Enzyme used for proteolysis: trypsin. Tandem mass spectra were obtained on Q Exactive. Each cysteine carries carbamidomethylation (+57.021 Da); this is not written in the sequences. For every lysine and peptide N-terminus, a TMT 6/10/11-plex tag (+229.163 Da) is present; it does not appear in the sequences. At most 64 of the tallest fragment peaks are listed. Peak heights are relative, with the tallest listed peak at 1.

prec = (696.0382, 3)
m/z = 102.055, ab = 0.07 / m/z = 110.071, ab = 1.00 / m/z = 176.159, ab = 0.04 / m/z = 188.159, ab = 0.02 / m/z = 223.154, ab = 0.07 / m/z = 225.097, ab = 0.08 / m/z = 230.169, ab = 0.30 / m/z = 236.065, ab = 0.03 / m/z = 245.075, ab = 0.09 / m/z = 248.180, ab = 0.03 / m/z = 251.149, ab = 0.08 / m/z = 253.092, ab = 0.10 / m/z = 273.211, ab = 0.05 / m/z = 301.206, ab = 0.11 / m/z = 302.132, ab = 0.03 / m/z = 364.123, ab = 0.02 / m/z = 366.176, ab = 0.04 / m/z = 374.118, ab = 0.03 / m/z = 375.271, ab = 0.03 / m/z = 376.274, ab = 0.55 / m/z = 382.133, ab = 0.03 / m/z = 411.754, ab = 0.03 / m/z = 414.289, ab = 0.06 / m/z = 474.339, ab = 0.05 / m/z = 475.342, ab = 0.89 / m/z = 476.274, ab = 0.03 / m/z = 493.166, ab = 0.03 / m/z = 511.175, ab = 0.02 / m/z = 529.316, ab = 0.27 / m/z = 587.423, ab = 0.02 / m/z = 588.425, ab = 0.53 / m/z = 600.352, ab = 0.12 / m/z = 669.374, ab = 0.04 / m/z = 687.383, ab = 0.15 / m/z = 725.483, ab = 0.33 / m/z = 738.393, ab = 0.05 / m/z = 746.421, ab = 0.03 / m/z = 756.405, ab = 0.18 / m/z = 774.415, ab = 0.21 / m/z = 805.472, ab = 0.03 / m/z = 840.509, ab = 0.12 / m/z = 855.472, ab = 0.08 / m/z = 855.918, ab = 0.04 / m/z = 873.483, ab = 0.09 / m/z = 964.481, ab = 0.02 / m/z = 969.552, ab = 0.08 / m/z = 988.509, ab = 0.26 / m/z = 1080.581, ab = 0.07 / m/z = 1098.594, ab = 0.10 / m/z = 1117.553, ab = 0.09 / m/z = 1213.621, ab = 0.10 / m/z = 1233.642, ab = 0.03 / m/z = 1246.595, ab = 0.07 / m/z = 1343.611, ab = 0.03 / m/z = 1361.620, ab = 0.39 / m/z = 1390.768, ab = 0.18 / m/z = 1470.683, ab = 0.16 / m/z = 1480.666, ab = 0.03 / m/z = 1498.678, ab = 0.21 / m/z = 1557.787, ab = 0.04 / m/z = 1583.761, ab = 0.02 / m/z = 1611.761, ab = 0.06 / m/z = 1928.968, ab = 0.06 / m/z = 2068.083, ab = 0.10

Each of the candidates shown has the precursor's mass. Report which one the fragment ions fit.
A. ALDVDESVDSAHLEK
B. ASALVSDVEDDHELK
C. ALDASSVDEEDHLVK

C, ALDASSVDEEDHLVK.

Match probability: 0.99
Ion assignments:
102.055  E immonium
110.071  H immonium
223.154  internal-HL-CO
225.097  internal-DH-CO
230.169  intact tag
245.075  internal-DE
251.149  internal-HL
253.092  internal-DH
273.211  a(1)
301.206  b(1)
302.132  internal-SVD
364.123  internal-EDH-H2O
366.176  internal-DHL
374.118  internal-DEE
376.274  y(1)
382.133  internal-EDH
411.754  y(5)-H2O++
414.289  b(2)
475.342  y(2)
476.274  y(6)-H2O++
511.175  internal-EEDH
529.316  b(3)
588.425  y(3)
600.352  b(4)
669.374  b(5)-H2O
687.383  b(5)
725.483  y(4)
746.421  a(6)
756.405  b(6)-H2O
774.415  b(6)
840.509  y(5)
855.472  b(7)-H2O
855.918  b(14)++
873.483  b(7)
969.552  y(6)
988.509  b(8)
1080.581  y(7)-H2O
1098.594  y(7)
1117.553  b(9)
1213.621  y(8)
1246.595  b(10)
1343.611  b(11)-H2O
1361.620  b(11)
1470.683  a(12)
1480.666  b(12)-H2O
1498.678  b(12)
1557.787  y(12)
1583.761  a(13)
1611.761  b(13)